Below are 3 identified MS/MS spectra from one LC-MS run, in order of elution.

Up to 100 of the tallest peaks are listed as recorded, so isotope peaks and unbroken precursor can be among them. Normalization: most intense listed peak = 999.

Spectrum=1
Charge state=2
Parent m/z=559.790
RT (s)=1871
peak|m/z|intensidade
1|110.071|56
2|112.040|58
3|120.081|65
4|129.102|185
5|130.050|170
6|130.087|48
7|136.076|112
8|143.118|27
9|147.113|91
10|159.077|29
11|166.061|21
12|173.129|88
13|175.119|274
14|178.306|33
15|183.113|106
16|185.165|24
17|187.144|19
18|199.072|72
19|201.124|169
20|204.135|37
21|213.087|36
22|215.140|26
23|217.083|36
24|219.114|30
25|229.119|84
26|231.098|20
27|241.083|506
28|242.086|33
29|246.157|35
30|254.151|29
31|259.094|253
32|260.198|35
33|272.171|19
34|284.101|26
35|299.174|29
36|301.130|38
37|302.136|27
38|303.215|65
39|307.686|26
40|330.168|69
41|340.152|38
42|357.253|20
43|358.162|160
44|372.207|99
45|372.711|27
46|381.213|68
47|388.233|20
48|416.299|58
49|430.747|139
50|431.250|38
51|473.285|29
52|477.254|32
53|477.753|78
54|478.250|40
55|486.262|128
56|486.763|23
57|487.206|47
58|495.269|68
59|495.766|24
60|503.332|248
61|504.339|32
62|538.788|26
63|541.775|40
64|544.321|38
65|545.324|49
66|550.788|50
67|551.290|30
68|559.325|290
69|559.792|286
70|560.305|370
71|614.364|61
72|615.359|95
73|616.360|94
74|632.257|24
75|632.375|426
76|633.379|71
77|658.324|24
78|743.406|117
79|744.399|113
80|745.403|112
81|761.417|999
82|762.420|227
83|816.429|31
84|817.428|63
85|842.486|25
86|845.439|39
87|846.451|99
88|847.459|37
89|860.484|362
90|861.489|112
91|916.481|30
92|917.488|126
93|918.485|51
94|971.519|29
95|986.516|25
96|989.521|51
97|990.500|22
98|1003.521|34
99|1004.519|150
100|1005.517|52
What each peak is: 175.119 -> y1, 303.215 -> y2, 416.299 -> y3, 503.332 -> y4, 632.375 -> y5, 761.417 -> y6, 381.213 -> y6 2+, 860.484 -> y7, 430.747 -> y7 2+, 989.521 -> y8, 495.269 -> y8 2+, 130.050 -> b1, 259.094 -> b2, 358.162 -> b3, 487.206 -> b4, 614.364 -> y5-H2O, 307.686 -> y5-H2O 2+, 743.406 -> y6-H2O, 372.207 -> y6-H2O 2+, 971.519 -> y8-H2O, 486.262 -> y8-H2O 2+, 241.083 -> b2-H2O, 340.152 -> b3-H2O, 231.098 -> a2, 330.168 -> a3, 550.788 -> parent-H2O 2+, 559.792 -> parent 2+, 173.129 -> int. SL-CO, 183.113 -> int. SL-H2O, 199.072 -> int. ES-H2O, 201.124 -> int. SL, 217.083 -> int. ES, 229.119 -> int. EV, 242.086 -> b2-H2O isotope, 372.711 -> y6-H2O 2+ isotope, 431.250 -> y7 2+ isotope, 486.763 -> y8-H2O 2+ isotope, 495.766 -> y8 2+ isotope, 504.339 -> y4 isotope, 551.290 -> parent-H2O 2+ isotope, 633.379 -> y5 isotope, 762.420 -> y6 isotope, 861.489 -> y7 isotope
ID: (+42.01)-SEVEESLKR
Estimated confidence: very high
Runners-up: -
Explained intensity: 64%
Bond coverage: 8 of 8
Order not shown by the fragments: none

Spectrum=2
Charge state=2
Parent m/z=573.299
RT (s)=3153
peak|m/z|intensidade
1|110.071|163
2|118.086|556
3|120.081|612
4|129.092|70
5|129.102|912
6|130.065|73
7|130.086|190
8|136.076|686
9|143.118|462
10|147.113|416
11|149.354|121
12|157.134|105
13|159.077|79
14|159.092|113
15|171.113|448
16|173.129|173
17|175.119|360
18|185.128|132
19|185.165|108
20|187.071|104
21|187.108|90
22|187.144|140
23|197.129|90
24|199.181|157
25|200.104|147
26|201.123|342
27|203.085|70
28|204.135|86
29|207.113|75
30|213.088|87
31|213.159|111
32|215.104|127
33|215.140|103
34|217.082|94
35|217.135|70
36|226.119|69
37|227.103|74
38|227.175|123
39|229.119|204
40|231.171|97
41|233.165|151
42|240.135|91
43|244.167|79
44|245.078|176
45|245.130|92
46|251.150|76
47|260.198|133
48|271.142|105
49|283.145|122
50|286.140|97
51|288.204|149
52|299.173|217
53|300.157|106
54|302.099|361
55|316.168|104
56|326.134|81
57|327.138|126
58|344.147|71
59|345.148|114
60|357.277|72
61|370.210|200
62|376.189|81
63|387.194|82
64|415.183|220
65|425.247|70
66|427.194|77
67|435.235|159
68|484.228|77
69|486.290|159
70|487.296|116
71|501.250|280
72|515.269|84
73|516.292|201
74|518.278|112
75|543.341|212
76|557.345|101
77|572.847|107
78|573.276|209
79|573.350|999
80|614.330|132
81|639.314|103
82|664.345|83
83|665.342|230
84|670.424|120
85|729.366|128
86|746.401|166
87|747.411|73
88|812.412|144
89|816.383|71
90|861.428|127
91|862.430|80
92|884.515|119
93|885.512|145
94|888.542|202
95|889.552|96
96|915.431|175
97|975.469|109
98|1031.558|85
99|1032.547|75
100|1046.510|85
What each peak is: 118.086 -> y1, 231.171 -> y2, 975.469 -> y9, 1046.510 -> y10, 171.113 -> b2, 299.173 -> b3, 370.210 -> b4, 501.250 -> b5, 614.330 -> b6, 729.366 -> b7, 915.431 -> b9, 213.159 -> y2-H2O, 484.228 -> b5-NH3, 143.118 -> a2
ID: VAQAMIDEGLV
Estimated confidence: very high
Runners-up: -
Explained intensity: 18%
Bond coverage: 9 of 10
Order not shown by the fragments: E8-G9

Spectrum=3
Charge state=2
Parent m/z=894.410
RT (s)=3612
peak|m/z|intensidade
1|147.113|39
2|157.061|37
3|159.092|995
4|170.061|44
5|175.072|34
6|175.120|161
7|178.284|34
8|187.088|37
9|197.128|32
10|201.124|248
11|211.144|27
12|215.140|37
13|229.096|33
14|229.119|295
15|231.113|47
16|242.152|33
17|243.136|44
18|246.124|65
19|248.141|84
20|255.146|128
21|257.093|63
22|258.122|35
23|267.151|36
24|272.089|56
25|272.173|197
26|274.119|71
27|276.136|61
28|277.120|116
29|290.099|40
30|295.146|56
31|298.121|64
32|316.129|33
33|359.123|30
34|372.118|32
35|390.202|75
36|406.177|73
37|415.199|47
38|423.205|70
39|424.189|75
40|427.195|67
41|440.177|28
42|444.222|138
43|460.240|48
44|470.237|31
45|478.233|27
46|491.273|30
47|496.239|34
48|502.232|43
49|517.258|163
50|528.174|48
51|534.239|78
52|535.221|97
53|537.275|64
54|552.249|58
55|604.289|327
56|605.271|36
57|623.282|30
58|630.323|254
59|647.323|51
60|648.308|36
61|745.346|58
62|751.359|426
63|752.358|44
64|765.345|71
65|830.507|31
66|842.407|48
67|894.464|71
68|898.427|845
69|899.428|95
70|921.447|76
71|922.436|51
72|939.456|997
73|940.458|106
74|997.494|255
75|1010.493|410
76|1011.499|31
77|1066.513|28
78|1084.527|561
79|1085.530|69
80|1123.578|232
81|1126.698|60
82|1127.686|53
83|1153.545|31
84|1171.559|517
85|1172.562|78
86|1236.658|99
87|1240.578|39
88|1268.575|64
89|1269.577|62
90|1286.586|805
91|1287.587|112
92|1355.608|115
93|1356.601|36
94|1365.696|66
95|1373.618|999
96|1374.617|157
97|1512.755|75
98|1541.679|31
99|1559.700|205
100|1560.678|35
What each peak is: 175.120 -> y1, 272.173 -> y2, 460.240 -> y4, 517.258 -> y5, 604.289 -> y6, 751.359 -> y7, 898.427 -> y8, 997.494 -> y9, 1084.527 -> y10, 1171.559 -> y11, 1286.586 -> y12, 1373.618 -> y13, 1559.700 -> y14, 229.119 -> b2, 415.199 -> b3, 502.232 -> b4, 255.146 -> y2-NH3, 1066.513 -> y10-H2O, 1153.545 -> y11-H2O, 1268.575 -> y12-H2O, 1355.608 -> y13-H2O, 1541.679 -> y14-H2O, 201.124 -> a2, 157.061 -> int. SS-H2O, 175.072 -> int. SS, 246.124 -> int. WS-CO, 267.151 -> int. FF-CO, 272.089 -> int. SDS-H2O, 274.119 -> int. WS, 290.099 -> int. SDS, 295.146 -> int. FF, 298.121 -> int. EW-H2O, 316.129 -> int. EW, 159.092 -> Imm-W, 752.358 -> y7 isotope, 899.428 -> y8 isotope, 1085.530 -> y10 isotope, 1172.562 -> y11 isotope, 1269.577 -> y12-H2O isotope, 1287.587 -> y12 isotope, 1356.601 -> y13-H2O isotope, 1374.617 -> y13 isotope
ID: VEWSDSSVFFSGGMPR
Estimated confidence: very high
Runners-up: -
Explained intensity: 64%
Bond coverage: 13 of 15
Order not shown by the fragments: V1-E2, G13-M14

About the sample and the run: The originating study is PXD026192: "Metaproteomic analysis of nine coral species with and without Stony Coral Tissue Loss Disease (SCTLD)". Metaproteomic survey of the coral holobiont in nine reef-building coral species sampled as apparently healthy colonies or colonies with Stony Coral Tissue Loss Disease (SCTLD), to find molecular traits of disease progression shared across species. The runs here cover six species. Sample conditions: organism: Pseudodiploria clivosa; material: coral nubbin (tissue with skeleton). Enzyme used for proteolysis: trypsin. Which instrument? Orbitrap Fusion Lumos.